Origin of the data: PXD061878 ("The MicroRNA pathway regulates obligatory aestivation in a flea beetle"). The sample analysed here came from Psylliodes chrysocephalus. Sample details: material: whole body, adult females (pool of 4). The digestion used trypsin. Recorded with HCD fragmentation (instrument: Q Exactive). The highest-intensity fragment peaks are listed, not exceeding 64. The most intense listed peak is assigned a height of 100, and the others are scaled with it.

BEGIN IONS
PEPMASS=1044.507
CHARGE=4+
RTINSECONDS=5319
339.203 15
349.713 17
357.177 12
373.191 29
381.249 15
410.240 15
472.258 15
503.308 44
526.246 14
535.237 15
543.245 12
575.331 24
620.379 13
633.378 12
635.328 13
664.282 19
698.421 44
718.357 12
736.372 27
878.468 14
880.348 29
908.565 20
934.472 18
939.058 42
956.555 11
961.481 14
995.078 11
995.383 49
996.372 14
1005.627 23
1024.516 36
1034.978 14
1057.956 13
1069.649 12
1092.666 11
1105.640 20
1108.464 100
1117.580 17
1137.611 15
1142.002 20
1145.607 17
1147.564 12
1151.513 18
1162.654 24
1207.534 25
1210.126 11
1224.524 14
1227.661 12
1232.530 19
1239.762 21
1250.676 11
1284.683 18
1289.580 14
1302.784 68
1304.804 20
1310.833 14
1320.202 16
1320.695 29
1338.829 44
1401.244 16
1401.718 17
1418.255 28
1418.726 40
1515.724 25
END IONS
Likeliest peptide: LVC(cam)VYTPQLAPIAVEIC(cam)QHLATTFNQVLDTDEGSDEK
Confidence: 90%
Monoisotopic mass: 4174.0239 Da
Explained intensity: 32%
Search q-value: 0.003
Protein match: Importin N-terminal domain-containing protein (PSYICH_LOCUS637, A0A9P0G7Q8)
Organism: Psylliodes chrysocephalus
Measured neutral mass: 4173.999 Da
Annotation:
* 535.237 = y5
* 664.282 = y6
* 880.348 = y8
* 995.383 = y9
* 1108.464 = y10
* 1207.534 = y11
* 1515.724 = y27²⁺
* 373.191 = b3
* 472.258 = b4
* 635.328 = b5
* 736.372 = b6
* 961.481 = b8
* 1145.607 = b10
* 718.357 = b6-H2O
* 339.203 = internal PQL
* 381.249 = internal PIAV
* 410.240 = internal PQLA
* 620.379 = internal PQLAPI